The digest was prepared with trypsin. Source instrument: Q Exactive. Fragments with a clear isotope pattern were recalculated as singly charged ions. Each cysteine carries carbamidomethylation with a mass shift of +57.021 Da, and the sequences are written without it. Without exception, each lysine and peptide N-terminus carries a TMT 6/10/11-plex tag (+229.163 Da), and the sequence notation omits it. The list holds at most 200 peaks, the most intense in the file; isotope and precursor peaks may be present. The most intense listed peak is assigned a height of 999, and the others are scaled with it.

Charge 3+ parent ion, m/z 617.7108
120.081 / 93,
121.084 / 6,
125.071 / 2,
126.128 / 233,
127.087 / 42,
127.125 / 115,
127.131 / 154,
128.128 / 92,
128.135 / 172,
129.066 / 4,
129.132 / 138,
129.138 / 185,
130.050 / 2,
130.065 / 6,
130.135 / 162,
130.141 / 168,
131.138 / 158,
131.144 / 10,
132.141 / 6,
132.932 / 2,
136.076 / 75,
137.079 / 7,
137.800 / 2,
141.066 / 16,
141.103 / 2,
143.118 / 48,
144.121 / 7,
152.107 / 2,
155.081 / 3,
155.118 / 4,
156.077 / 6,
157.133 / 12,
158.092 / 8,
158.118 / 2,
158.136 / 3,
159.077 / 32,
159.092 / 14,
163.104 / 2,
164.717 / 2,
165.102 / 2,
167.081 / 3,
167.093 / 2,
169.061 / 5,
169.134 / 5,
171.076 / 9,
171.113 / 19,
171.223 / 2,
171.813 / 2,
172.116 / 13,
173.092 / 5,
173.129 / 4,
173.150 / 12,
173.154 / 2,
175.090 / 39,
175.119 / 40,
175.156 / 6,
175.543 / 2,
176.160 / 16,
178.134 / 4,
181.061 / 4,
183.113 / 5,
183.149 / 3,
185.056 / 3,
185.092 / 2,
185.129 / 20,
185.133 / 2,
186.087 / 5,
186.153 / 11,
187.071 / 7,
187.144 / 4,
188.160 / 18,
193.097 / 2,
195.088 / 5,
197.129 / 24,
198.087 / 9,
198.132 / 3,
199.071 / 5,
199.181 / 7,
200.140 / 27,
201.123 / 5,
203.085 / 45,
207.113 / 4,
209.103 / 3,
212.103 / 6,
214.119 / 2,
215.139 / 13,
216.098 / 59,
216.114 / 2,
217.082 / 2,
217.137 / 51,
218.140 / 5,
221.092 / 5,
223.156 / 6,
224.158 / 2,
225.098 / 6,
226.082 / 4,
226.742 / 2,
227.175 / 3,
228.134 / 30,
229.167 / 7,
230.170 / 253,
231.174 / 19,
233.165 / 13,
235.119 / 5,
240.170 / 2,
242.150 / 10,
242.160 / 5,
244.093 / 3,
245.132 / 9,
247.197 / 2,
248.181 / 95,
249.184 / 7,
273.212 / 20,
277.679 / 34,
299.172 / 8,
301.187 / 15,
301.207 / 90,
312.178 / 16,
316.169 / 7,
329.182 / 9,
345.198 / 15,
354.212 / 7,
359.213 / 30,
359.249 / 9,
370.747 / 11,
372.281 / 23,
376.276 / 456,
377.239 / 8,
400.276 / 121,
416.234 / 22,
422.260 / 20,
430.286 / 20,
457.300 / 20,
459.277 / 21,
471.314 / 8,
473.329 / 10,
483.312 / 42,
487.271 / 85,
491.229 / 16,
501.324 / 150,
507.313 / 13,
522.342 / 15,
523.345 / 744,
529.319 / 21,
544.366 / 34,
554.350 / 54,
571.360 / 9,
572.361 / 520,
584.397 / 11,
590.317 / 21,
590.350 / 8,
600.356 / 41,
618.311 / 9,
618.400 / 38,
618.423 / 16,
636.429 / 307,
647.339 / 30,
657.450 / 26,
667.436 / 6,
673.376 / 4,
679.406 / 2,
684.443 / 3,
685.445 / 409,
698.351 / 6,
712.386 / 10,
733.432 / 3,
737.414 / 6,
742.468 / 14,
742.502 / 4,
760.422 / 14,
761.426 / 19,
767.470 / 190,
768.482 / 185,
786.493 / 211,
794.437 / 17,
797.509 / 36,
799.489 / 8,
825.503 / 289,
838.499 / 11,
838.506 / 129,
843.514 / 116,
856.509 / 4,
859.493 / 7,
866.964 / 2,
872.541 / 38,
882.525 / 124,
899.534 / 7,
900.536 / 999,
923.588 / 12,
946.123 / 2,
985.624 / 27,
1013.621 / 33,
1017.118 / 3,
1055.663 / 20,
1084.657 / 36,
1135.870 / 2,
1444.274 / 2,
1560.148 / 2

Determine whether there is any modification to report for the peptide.
No, none.

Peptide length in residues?
It contains 14 residues.

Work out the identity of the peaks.
120.081: Imm-F, 121.084: Imm-F isotope, 126.128: reporter, 127.125: reporter, 127.131: reporter, 128.128: reporter, 128.135: reporter, 129.132: reporter, 129.138: reporter, 130.135: reporter, 130.141: reporter, 131.138: reporter, 131.144: reporter, 132.141: reporter isotope, 141.066: internal TG-H2O, 143.118: internal GI-CO, 144.121: internal GI-CO isotope, 155.081: internal TA-H2O, 157.133: internal AL-CO, 158.136: internal AL-CO isotope, 159.077: internal TG, 171.113: internal GI, 173.092: internal TA, 173.129: internal VT-CO, 175.090: internal AM-CO, 183.113: internal VT-H2O, 185.129: internal AL, 187.144: internal LT-CO, 197.129: internal LT-H2O, 198.087: internal TGG-H2O, 198.132: internal LT-H2O isotope, 201.123: internal VT, 203.085: internal AM, 215.139: internal LT, 216.098: internal TGG, 217.137: internal ML-CO, 218.140: internal ML-CO isotope, 228.134: internal GGI, 230.170: cleaved tag, 231.174: cleaved tag isotope, 242.150: internal GIA, 245.132: internal ML, 273.212: a1, 299.172: internal GGIA, 301.207: b1, 316.169: internal IAM, 329.182: internal LTGG, 359.249: y1-NH3, 372.281: a2, 376.276: y1, 400.276: b2, 473.329: a3, 483.312: b3-H2O, 501.324: b3, 523.345: y2, 544.366: a4, 554.350: b4-H2O, 572.361: b4, 636.429: y3, 657.450: a5, 667.436: b5-H2O, 685.445: b5, 767.470: y4, 786.493: b6, 825.503: b7-H2O, 838.506: y5, 843.514: b7, 872.541: a8, 882.525: b8-H2O, 900.536: b8, 985.624: a9, 1013.621: b9, 1084.657: b10

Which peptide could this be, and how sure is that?
AVTALTGGIAMLFK
Est. probability: 99%

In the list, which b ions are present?
b1, b2, b3, b4, b5, b6, b7, b8, b9 and b10.

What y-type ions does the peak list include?
y1, y2, y3, y4 and y5.

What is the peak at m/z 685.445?
The peak at m/z 685.445 comes from b5, that is, the first 5 residues (AVTAL), charge 1+.